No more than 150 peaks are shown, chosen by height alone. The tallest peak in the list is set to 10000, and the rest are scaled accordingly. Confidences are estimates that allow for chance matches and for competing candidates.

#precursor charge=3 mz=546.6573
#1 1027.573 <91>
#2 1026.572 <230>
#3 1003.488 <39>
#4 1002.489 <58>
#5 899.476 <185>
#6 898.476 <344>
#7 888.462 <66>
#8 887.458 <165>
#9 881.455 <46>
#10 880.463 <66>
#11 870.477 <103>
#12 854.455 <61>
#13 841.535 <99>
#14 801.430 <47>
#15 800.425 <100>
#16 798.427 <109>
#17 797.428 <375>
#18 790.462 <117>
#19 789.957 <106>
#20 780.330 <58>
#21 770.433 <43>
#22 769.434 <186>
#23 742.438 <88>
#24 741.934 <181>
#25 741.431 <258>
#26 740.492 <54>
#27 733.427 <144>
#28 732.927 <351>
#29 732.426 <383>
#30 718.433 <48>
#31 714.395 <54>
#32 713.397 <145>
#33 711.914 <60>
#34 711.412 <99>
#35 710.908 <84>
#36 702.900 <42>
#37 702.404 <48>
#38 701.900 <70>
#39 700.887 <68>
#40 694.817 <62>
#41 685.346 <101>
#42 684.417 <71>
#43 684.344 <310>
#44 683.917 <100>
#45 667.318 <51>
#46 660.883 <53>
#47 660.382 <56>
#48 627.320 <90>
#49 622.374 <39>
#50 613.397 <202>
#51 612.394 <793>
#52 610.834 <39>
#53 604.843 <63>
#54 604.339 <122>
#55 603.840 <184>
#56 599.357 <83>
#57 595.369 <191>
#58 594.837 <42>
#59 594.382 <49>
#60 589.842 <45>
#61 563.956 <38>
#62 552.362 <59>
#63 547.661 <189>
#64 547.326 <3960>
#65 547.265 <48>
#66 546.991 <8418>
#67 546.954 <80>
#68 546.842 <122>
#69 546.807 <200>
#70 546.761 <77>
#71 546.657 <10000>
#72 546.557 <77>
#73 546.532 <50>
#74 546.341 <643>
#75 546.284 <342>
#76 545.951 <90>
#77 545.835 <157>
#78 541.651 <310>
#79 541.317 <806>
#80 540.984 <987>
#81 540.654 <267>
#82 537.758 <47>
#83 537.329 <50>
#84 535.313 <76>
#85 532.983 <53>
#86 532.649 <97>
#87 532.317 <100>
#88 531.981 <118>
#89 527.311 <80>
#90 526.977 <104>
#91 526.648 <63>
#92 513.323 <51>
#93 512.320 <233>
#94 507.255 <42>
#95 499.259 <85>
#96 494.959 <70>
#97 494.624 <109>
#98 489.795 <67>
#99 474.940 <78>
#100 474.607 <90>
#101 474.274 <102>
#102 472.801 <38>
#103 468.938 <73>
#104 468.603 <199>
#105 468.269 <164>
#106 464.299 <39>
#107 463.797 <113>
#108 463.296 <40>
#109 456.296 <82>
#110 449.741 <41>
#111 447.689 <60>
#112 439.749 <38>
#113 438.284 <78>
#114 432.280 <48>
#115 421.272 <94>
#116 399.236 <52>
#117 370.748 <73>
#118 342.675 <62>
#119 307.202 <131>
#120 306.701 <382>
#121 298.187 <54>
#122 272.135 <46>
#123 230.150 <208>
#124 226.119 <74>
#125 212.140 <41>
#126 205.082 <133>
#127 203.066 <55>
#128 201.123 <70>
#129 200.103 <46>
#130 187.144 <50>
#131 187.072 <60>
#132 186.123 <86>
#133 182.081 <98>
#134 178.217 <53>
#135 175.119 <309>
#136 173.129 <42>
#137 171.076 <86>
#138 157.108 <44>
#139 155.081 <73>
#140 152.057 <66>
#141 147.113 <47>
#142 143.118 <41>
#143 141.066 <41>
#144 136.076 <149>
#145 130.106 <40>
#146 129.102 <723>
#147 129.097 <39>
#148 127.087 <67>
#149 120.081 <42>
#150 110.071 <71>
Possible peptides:
1. RDNIQGITKPAIRR | 99%
Precursor error: +0.9 ppm | Bond coverage: 9 of 13 | From protein: Histone H4 (H4C1, P62805) | Protein positions: 24-37 | Measured neutral mass: 1636.950 Da
Peak annotations: 157.108 (y1-H2O) | 175.119 (y1) | 212.140 (internal-TK-H2O) | 230.150 (internal-TK) | 272.135 (b2) | 298.187 (y5-NH3^2) | 306.701 (y5^2) | 307.202 (y5^2+i) | 342.675 (b6^2) | 370.748 (y6^2) | 421.272 (y7^2) | 438.284 (internal-PAIR) | 449.741 (b8^2) | 494.624 (y13^3) | 494.959 (y13^3+i) | 499.259 (b4) | 540.654 (p-H2O^3) | 540.984 (p-NH3^3) | 541.317 (p-NH3^3+i) | 541.651 (p-NH3^3+2i) | 546.657 (p^3) | 595.369 (y5-NH3) | 612.394 (y5) | 613.397 (y5+i) | 627.320 (b5) | 667.318 (b6-NH3) | 683.917 (y12^2) | 684.344 (b6) | 684.417 (y12^2+i) | 685.346 (b6+i) | 732.426 (b13^2) | 732.927 (b13^2+i) | 733.427 (b13^2+2i) | 740.492 (y6) | 741.431 (y13^2) | 741.934 (y13^2+i) | 742.438 (y13^2+2i) | 769.434 (a7) | 770.433 (a7+i) | 797.428 (b7) | 798.427 (b7+i) | 841.535 (y7) | 870.477 (a8) | 880.463 (b8-H2O) | 881.455 (b8-NH3) | 898.476 (b8) | 899.476 (b8+i) | 1026.572 (b9) | 1027.573 (b9+i)

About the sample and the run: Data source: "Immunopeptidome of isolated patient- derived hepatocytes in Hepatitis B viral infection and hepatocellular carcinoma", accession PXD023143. The sample was obtained from Homo sapiens. HLA-I immunoprecipitation from isolated hepatocytes; peptides eluted with 0.15% TFA, 10 kDa filtered, C18/HLB desalted; nanoLC (50 cm C18, 2 h gradient) on Orbitrap Fusion Lumos, positive mode, DDA with HCD fragmentation. Recorded for this sample: extract: HLA-I bound peptides (immunoprecipitation). The experiment did not involve protease digestion of the sample. Which instrument and fragmentation? Orbitrap Fusion Lumos and HCD.